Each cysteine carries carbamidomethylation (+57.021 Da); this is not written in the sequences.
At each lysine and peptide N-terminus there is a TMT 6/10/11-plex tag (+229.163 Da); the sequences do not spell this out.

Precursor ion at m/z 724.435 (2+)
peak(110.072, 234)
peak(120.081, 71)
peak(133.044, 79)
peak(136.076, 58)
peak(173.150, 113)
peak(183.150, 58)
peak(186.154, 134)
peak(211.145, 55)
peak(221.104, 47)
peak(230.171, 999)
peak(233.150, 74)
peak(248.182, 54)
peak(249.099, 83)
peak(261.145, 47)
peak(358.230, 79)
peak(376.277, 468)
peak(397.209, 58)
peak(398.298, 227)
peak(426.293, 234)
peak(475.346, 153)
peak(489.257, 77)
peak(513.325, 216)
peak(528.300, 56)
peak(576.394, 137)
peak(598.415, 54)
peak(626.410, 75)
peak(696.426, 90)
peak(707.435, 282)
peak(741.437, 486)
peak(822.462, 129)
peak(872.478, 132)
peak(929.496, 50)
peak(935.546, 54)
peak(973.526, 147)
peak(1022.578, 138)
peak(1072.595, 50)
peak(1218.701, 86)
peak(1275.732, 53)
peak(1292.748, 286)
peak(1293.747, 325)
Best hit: PVSLN[+0.9840]MTVK
How sure: very strong
Modifications: deamidation on N5
Formula: C59[13C]8H116N12[15N]2O18S
Matched intensity: 64%
Cleavages seen: 7 of 8
Species: Mus musculus
Neutral mass: 1446.855 Da
Order taken from the database: P1-V2
Peak labels: 230.171: cleaved tag, 741.437: b5, 376.277: y1, 707.435: y4, 426.293: b2, 398.298: a2, 513.325: b3, 475.346: y2, 973.526: b7, 1022.578: y7, 576.394: y3, 872.478: b6, 822.462: y5, 626.410: b4, 935.546: y6, 598.415: a4, 1072.595: b8

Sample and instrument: Source species: Mus musculus. Recorded for this sample: strain: C57BL/6J; material: pancreatic islets.